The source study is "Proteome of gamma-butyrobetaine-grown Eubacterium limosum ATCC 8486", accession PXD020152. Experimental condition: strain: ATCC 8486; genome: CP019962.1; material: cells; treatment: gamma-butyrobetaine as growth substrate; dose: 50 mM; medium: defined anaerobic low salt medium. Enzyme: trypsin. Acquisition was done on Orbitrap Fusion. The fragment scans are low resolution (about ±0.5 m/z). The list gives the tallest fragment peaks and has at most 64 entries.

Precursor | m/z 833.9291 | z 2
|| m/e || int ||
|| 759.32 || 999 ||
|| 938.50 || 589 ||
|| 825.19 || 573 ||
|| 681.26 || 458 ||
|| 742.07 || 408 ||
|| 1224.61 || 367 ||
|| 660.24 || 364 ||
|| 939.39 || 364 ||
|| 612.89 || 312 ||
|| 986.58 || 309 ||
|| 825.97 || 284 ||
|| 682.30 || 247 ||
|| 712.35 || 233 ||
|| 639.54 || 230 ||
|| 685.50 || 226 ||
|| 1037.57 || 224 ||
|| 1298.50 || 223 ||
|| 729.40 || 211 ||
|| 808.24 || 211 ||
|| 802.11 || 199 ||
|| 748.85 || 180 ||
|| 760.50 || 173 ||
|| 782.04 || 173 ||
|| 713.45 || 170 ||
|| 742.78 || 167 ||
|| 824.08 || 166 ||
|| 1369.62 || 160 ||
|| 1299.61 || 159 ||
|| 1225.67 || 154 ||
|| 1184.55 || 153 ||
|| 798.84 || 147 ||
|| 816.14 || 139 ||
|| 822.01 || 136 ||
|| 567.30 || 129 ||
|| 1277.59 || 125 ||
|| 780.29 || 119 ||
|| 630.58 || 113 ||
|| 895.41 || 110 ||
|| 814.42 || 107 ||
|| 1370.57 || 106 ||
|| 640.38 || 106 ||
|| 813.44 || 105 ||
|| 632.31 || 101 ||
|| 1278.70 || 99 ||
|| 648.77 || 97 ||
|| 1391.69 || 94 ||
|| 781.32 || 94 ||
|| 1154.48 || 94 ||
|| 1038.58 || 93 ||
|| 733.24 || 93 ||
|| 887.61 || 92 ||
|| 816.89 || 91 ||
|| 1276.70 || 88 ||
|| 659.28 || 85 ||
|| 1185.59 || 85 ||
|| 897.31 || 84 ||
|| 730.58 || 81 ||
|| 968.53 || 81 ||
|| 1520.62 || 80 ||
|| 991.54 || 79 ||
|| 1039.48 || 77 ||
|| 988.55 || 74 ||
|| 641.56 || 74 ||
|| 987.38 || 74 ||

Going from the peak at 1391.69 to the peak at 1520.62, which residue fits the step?
It works out to 128.93, which fits glutamate (E) (residue mass 129.04).

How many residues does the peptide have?
The peptide has 16 residues.

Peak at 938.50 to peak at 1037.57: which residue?
The distance between the peaks is 99.07, which fits the residue mass of valine (V), 99.07.

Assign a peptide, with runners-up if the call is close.
ALIANM(ox)VTGVNSGFEK
P(correct): 99%
Other contenders: none in contention

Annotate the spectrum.
567.30: y5 | 681.26: y6 | 780.29: y7 | 938.50: y9 | 1037.57: y10 | 1184.55: y11 | 1298.50: y12 | 1369.62: y13 | 685.50: y13^2+ | 742.07: y14^2+ | 729.40: b7 | 887.61: b9 | 986.58: b10 | 1391.69: b14 | 1520.62: b15 | 712.35: b7-NH3 | 813.44: b8-NH3 | 968.53: b10-H2O | 825.19: precursor-H2O^2+ | 682.30: y6 13C | 730.58: b7 13C | 939.39: y9 13C | 1038.58: y10 13C | 1185.59: y11 13C | 1299.61: y12 13C | 1370.57: y13 13C

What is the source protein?
Large ribosomal subunit protein uL6 (rplF, A0AAC9QT28), residues 70 to 85.

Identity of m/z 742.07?
m/z 742.07 is identified as y14^2+, representing the last 14 residues (IANMVTGVNSGFEK), charge 2+.